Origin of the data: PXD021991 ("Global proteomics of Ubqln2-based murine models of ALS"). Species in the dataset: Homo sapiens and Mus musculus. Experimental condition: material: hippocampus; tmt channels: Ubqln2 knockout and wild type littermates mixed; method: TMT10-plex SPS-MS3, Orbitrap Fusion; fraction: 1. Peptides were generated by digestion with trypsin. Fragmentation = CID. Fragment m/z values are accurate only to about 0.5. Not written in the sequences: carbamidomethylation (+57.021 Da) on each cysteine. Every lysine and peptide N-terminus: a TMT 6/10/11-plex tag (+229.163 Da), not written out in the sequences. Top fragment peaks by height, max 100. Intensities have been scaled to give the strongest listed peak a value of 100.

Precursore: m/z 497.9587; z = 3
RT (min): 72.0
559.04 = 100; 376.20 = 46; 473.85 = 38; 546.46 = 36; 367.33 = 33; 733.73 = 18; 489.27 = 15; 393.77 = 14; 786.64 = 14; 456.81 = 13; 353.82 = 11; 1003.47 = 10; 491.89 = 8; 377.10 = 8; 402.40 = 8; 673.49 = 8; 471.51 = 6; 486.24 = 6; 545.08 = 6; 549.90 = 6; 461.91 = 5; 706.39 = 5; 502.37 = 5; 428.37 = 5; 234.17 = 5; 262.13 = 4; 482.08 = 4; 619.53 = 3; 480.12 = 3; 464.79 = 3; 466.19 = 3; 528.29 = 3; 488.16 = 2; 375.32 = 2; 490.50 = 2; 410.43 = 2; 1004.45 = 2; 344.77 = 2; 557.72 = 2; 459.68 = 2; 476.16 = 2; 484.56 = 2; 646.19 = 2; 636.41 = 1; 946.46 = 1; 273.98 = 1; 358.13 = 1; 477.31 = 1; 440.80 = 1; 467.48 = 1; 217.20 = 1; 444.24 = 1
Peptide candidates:
1. QLSDLCGLK	0.99
PTMs: only the fixed ones | Chemical formula: C59[13C]8H116N14[15N]2O19S | Precursor mass error: +0.7 ppm | Intensity explained: 68% | Cleavages seen: 5 of 8 | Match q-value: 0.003 | Protein match: Ubiquitin carboxyl-terminal hydrolase 32 (Usp32, F8VPZ3) | Protein positions: 952-960 | Protein's organism: Mus musculus | Precursor neutral mass: 1490.854 Da | Order taken from the database: Q1-D4
Ions assigned: 353.82 is y4 2+, 376.20 is y1, 377.10 is y1 isotope, 393.77 is b5 2+, 410.43 is y5 2+, 464.79 is b6-H2O 2+, 473.85 is b6 2+, 489.27 is y2, 491.89 is p-H2O 3+, 546.46 is y3, 549.90 is b8-H2O 2+, 559.04 is b8 2+, 673.49 is b4, 706.39 is y4, 786.64 is b5, 1003.47 is b7, 1004.45 is b7 isotope